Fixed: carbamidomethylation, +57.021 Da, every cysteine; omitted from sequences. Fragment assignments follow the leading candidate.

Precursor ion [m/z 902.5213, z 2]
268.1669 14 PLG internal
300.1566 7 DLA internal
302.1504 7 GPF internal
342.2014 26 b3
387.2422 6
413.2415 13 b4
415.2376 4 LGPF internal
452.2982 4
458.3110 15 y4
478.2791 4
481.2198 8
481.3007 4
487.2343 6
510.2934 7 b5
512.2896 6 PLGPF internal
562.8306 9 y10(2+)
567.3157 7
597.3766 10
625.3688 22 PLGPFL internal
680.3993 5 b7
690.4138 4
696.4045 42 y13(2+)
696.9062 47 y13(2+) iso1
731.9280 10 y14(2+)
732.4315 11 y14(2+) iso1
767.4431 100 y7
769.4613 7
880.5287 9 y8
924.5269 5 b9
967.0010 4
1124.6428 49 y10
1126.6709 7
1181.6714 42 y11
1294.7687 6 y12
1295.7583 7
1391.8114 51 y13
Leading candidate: IDLAPLGPFLPPDIGLR (0.99)
Modified residues: none; Calculated monoisotopic mass: 1803.0295 Da; Matched intensity: 86%; Bonds covered: 8 of 16; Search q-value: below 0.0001; Source protein: AsmA family protein (MXAN_0182, Q1DFV8); Location: 252-268; Measured neutral mass: 1803.028 Da; Residues whose order the peaks leave open: I1-L3, P8-F9, P11-D13, I14-R17

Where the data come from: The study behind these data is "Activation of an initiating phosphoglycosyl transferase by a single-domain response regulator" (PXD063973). The sample is from Myxococcus xanthus DK 1622. Sample details: strain: DK1622 background; material: cells. The sample was digested using trypsin. The instrument in this experiment was Orbitrap Exploris 480; ions were fragmented by HCD.